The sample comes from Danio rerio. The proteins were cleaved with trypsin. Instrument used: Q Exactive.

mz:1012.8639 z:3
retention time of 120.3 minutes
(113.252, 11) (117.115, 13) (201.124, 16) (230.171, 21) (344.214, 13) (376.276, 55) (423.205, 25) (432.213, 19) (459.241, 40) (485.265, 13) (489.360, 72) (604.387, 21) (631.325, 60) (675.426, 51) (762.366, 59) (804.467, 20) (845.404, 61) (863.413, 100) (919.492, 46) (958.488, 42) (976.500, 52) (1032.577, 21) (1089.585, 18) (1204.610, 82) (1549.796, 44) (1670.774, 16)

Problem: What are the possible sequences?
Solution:
  [TMT6plex]-NDATMTILDIGLPTGFDIDEADLK[TMT6plex]: 99%

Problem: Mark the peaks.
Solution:
| m/z | ion |
|---|---|
| 376.276 | y1 |
| 489.360 | y2 |
| 604.387 | y3 |
| 675.426 | y4 |
| 804.467 | y5 |
| 919.492 | y6 |
| 1032.577 | y7 |
| 1549.796 | y12 |
| 344.214 | b1 |
| 459.241 | b2 |
| 631.325 | b4 |
| 762.366 | b5 |
| 863.413 | b6 |
| 976.500 | b7 |
| 1089.585 | b8 |
| 1204.610 | b9 |
| 845.404 | b6-H2O |
| 958.488 | b7-H2O |
| 230.171 | tag ion |

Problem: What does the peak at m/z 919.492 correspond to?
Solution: At m/z 919.492: y6, corresponding to the last 6 residues (DEADLK), charge 1+.

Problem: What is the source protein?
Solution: Complement C3 (c3a.2, Q3MU74), residues 1385 to 1408; the same sequence is also encoded elsewhere (other genes: 1).